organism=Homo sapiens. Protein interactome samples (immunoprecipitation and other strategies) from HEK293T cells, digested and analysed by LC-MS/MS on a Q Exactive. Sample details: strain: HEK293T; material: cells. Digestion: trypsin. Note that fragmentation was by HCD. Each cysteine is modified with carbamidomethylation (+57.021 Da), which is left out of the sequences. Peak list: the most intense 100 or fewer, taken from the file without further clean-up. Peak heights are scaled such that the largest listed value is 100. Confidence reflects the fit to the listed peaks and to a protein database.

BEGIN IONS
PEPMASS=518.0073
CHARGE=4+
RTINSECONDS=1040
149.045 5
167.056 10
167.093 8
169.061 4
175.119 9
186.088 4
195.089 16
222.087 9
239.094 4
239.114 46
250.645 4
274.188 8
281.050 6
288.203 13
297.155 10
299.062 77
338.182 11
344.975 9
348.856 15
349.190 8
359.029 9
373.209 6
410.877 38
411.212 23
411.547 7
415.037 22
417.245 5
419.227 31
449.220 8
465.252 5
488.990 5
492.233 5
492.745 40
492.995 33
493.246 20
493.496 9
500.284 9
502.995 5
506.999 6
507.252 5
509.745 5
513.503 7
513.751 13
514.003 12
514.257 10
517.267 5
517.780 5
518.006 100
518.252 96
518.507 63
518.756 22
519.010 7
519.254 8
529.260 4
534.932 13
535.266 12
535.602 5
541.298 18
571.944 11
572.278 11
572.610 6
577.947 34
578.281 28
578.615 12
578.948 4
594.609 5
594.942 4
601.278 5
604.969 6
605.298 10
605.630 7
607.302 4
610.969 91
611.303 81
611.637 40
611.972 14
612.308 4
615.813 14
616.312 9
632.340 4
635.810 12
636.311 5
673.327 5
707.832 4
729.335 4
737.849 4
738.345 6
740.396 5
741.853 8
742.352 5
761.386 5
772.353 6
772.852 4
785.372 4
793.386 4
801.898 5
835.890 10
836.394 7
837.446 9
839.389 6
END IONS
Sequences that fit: {"THVEKEDGEARERDEIR": 0.99}
Theoretical neutral mass: 2067.9934 Da; Precursor mass error: +3.3 ppm; Protein match: SNW domain-containing protein 1 (SNW1, Q13573); Position in protein: 340-356; Taxon: Homo sapiens; Order not fixed by the main ion series: G8-E9, A10-D14
Interpreted peaks:
y1	175.119
b2	239.114
y2	288.203
b3	338.182
y8^3	348.856
y8^3 isotope	349.190
y10^3	410.877
y10^3 isotope	411.212
y10^3 2nd isotope	411.547
y3	417.245
y11^3	449.220
y12^3	492.233
y16^4	492.745
y16^4 isotope	492.995
y16^4 2nd isotope	493.246
y16^4 3rd isotope	493.496
precursor-H2O^4	513.503
precursor-NH3^4	513.751
precursor-NH3^4 isotope	514.003
precursor-NH3^4 2nd isotope	514.257
precursor^4	518.006
precursor^4 isotope	518.252
precursor^4 2nd isotope	518.507
precursor^4 3rd isotope	518.756
y13^3	534.932
y13^3 isotope	535.266
y13^3 2nd isotope	535.602
y14^3	577.947
y14^3 isotope	578.281
y14^3 2nd isotope	578.615
y14^3 3rd isotope	578.948
b15^3	594.609
b15^3 isotope	594.942
y10-NH3^2	607.302
y15^3	610.969
y15^3 isotope	611.303
y15^3 2nd isotope	611.637
y15^3 3rd isotope	611.972
y10^2	615.813
y10^2 isotope	616.312
y11^2	673.327
y12-NH3^2	729.335
y12^2	737.849
y12^2 isotope	738.345
y13-NH3^2	793.386
y13^2	801.898
b7	839.389